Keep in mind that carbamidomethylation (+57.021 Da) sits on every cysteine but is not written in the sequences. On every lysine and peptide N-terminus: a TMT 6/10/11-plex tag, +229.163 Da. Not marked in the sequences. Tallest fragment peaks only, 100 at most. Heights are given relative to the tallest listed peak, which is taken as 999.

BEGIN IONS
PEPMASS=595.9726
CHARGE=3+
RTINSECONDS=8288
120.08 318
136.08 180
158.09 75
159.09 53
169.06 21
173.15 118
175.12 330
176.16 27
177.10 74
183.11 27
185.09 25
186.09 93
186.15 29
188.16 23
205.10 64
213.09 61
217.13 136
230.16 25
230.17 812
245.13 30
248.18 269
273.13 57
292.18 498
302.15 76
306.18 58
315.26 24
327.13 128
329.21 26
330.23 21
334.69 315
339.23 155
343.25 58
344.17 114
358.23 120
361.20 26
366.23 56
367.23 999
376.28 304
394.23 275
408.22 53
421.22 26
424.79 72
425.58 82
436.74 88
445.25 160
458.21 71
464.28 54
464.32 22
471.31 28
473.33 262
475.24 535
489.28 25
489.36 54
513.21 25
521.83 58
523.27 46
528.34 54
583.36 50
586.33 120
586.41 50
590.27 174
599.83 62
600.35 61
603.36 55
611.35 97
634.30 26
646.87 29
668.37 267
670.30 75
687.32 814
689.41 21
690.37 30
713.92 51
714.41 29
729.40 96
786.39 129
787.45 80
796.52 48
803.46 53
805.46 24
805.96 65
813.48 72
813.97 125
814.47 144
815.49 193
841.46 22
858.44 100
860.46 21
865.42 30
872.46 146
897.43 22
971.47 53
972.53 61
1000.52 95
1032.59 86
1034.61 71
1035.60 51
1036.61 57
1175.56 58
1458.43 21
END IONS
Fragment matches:
  175.12 y(1)
  361.20 y(2)
  475.24 y(3)
  590.27 y(4)
  687.32 y(5)
  344.17 y(5)^2
  786.39 y(6)
  971.47 y(8)
  1175.56 y(10)
  367.23 b(1)
  464.28 b(2)
  611.35 b(3)
  306.18 b(3)^2
  668.37 b(4)
  334.69 b(4)^2
  408.22 b(5)^2
  872.46 b(6)
  436.74 b(6)^2
  1000.52 b(7)
  158.09 y(1)-NH3
  458.21 y(3)-NH3
  670.30 y(5)-NH3
  897.43 y(7)-NH3
  339.23 a(1)
  583.36 a(3)
  972.53 a(7)
  177.10 internal FG-CO
  185.09 internal PD-CO
  186.09 internal GQ
  205.10 internal FG
  213.09 internal PD
  217.13 internal PF-CO
  245.13 internal PF
  302.15 internal PFG
  327.13 internal PDN
  513.21 internal PDNW
  634.30 internal PFGFGQ
  120.08 imm F
  159.09 imm W
  230.17 whole tag
Rank 1: HPFGFGQVPDNWR
Reliability: 0.99
Modifications: only the fixed ones
Formula: C81[13C]4H117N22[15N]O20
Error: +0.6 ppm
Share of listed intensity explained: 58%
Bonds covered: 12 of 12
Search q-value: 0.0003
Protein match: Lysyl oxidase homolog 1 (LOXL1, Q08397)
Location: 117-129
Taxon: Homo sapiens
Order not fixed by the main ion series: none

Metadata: Taxon: Homo sapiens. Recorded for this sample: material: lung tissue; clinical group: never-smoker lung adenocarcinoma without EGFR or ALK alteration; extract: tryptic peptides, high-pH reversed-phase fraction, global proteome; fraction: 10. The peptides result from digestion with trypsin. The instrument was Q Exactive, and the fragmentation method was HCD.